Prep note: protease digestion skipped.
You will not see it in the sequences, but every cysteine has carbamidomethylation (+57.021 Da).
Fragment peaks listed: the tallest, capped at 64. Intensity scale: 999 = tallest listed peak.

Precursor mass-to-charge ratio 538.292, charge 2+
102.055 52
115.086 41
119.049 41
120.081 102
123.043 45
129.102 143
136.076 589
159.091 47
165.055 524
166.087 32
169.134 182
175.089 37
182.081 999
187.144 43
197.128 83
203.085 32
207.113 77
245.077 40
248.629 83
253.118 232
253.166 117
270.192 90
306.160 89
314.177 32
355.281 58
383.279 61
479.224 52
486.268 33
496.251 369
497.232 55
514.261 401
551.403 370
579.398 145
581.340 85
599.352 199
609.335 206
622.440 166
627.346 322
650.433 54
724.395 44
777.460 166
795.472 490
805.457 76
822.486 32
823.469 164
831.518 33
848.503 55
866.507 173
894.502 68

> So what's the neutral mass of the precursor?
By the relation M = (m/z − 1.00728) × 2, M is 1074.569 Da.

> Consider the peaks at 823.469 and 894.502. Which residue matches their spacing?
The peaks are 71.033 apart, matching alanine (A) with residue mass 71.037.

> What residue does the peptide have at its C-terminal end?
The residue is tyrosine (Y).

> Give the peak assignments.
182.081,y1 +Y
253.118,y2 +A
245.077,b2 +ED
514.261,b4 +LR
627.346,b5 +I
314.177,b5++
724.395,b6 +P
823.469,b7 +V
894.502,b8 +A
496.251,b4-H2O
497.232,b4-NH3
248.629,b4-H2O++
609.335,b5-H2O
805.457,b7-H2O
102.055,a1
486.268,a4
599.352,a5
795.472,a7
866.507,a8
169.134,internal PV-CO
197.128,internal PV
270.192,internal LR
383.279,internal LRI
136.076,Y immonium

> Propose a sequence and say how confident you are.
  EDLRIPVAY (0.99)